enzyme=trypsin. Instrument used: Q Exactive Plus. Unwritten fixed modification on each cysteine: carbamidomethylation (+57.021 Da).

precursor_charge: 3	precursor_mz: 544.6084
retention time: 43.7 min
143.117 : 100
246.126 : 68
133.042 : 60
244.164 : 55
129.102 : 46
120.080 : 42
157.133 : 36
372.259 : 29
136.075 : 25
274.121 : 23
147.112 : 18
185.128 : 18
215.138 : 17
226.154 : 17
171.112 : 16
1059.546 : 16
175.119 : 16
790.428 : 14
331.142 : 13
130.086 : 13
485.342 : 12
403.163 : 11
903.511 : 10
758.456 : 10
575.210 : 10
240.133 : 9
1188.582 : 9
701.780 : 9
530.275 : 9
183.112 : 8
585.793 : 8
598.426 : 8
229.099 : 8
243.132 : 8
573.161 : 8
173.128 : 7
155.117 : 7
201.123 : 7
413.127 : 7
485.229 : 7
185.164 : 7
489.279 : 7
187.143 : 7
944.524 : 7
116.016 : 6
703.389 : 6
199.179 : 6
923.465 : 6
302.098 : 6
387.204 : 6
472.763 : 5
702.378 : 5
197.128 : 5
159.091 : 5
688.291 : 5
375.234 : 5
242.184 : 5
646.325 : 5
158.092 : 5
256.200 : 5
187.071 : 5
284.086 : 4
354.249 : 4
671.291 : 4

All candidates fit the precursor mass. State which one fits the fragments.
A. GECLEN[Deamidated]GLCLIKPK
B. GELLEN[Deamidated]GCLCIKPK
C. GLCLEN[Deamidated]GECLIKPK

Best fit: C

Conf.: confident, 99%
Ions assigned:
  129.10 y1-18
  130.09 y1-17
  133.04 imm C(cam)
  143.12 a2
  147.11 y1
  171.11 b2
  226.15 y2-18
  244.16 y2
  284.09 int. EN[Deamidated]G-18
  302.10 int. EN[Deamidated]G
  331.14 b3
  354.25 y3-18
  372.26 y3
  387.20 int. LCL
  403.16 int. CLE
  472.76 y8^2+
  485.34 y4
  530.28 y9^2+
  585.79 y10-18^2+
  598.43 y5
  688.29 b6
  758.46 y6
  944.52 y8
  1059.55 y9
  1188.58 y10